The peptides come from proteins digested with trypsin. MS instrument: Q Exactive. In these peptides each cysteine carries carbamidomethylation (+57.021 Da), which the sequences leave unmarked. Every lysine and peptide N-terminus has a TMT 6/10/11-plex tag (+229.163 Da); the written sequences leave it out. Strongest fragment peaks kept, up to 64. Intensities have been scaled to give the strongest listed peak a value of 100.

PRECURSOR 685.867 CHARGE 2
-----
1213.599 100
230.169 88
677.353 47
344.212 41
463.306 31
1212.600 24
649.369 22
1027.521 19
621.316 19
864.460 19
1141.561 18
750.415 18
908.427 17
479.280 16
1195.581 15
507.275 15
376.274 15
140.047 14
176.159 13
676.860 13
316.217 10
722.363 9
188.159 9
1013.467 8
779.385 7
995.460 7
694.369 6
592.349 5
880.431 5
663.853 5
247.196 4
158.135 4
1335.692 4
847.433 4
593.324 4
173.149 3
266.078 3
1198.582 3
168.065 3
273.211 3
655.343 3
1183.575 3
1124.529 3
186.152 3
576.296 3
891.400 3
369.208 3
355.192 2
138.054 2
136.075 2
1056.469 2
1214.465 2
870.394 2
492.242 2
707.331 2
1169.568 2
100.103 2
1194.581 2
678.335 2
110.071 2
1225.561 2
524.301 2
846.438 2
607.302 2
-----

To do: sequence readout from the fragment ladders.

The 2+ precursor at m/z 685.867 corresponds to a neutral mass of 1369.719 Da.

y ladder, read from the C-terminal end, beginning with water plus a proton (19.018):
y1 376.274: +357.256 = K(+229.16)
y2 463.306: +87.032 = S
y3 592.349: +129.043 = E
y4 649.369: +57.020 = G
y5 750.415: +101.046 = T
y6 864.460: +114.045 = N
y7 1027.521: +163.061 = Y
Delta mass, final y ion to intact peptide (MH+): 343.21 = N with the terminal +229.16

The b ions, taken from the N-terminus, build up from a proton (1.007):
b1 344.212: +343.205 = N with the terminal +229.16
b2 507.275: +163.063 = Y
b3 621.316: +114.041 = N
b4 722.363: +101.047 = T
b5 779.385: +57.022 = G
b6 908.427: +129.042 = E
b7 995.460: +87.033 = S
Subtract the last b ion from the whole peptide (MH+, less water): 357.26 = K(+229.16)

Spectrum assigned to NYNTGESK (calc. 1369.724 Da).

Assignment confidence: 99%
Peak identities:
intact tag 230.169
p-NH3^2+ 677.353
b1 344.212
y2 463.306
y4 649.369
y7 1027.521
b3 621.316
y6 864.460
y5 750.415
b6 908.427
a2 479.280
b2 507.275
y1 376.274
p-H2O^2+ 676.860
a1 316.217
b4 722.363
b5 779.385
b7 995.460
a4 694.369
y3 592.349
a6 880.431
y6-NH3 847.433
a3 593.324
b6-NH3 891.400
imm(Y) 136.075